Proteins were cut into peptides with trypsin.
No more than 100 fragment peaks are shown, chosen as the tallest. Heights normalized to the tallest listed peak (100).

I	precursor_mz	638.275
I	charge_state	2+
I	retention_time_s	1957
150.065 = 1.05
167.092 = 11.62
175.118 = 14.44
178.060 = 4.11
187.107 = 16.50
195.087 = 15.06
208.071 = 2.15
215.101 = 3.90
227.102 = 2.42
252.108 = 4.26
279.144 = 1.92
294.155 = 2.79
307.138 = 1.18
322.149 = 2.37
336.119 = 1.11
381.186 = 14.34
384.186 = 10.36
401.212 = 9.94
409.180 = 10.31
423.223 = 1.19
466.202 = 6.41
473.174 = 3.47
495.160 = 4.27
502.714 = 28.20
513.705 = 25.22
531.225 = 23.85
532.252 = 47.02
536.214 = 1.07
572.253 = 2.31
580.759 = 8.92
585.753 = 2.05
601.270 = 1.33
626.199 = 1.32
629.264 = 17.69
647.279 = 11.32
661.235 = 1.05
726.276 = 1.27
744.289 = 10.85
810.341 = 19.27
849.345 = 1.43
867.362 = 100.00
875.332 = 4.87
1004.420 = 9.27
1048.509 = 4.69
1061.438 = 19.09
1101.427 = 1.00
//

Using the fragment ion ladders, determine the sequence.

The precursor is at m/z 638.275, its charge is 2+, and its neutral mass is 1274.535 Da.

y ladder (C-terminus first), start = water + proton (19.018):
y1 175.118: +156.100 = R
y3 401.212: +226.094 = a gap that may be E + P (this step gives no order)
y4 532.252: +131.040 = M
y5 647.279: +115.027 = D
y6 810.341: +163.062 = Y
y7 867.362: +57.021 = G
y8 1004.420: +137.058 = H
y9 1061.438: +57.018 = G
From the last y ion to the whole peptide (MH+): 214.10 = a gap that may be D + V (this step gives no order)

b series, read from the N-terminus, starting from a proton (1.007):
b2 215.101: +214.094 = a gap that may be D + V (this step gives no order)
b4 409.180: +194.079 = a gap that may be G + H (this step gives no order)
b5 466.202: +57.022 = G
b6 629.264: +163.062 = Y
b7 744.289: +115.025 = D
b8 875.332: +131.043 = M
b10 1101.427: +226.095 = a gap that may be E + P (this step gives no order)
MH+ - H2O - last b ion: 156.11 = R

That gives <gap 214.094>GHGYDM<gap 226.095>R; these steps do not settle the rest.

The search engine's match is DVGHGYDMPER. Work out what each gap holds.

DV weighs 214.095, for the gap of 214.094.
PE weighs 226.095, for the gap of 226.095.
Peptide mass: 1274.535 Da (calculated).

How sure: 99%
Assignments: 175.12 = y_1, 401.21 = y_3, 532.25 = y_4, 647.28 = y_5, 810.34 = y_6, 867.36 = y_7, 1004.42 = y_8, 502.71 = y_8 2+, 1061.44 = y_9, 531.23 = y_9 2+, 580.76 = y_10 2+, 215.10 = b_2, 409.18 = b_4, 466.20 = b_5, 629.26 = b_6, 744.29 = b_7, 875.33 = b_8, 1101.43 = b_10, 384.19 = y_3-NH3, 849.35 = y_7-H2O, 726.28 = b_7-H2O, 187.11 = a_2, 381.19 = a_4, 601.27 = a_6, 167.09 = internal GH-CO, 195.09 = internal GH, 227.10 = internal PE, 252.11 = internal GHG, 294.16 = internal VGH, 336.12 = internal GYD, 473.17 = internal HGYD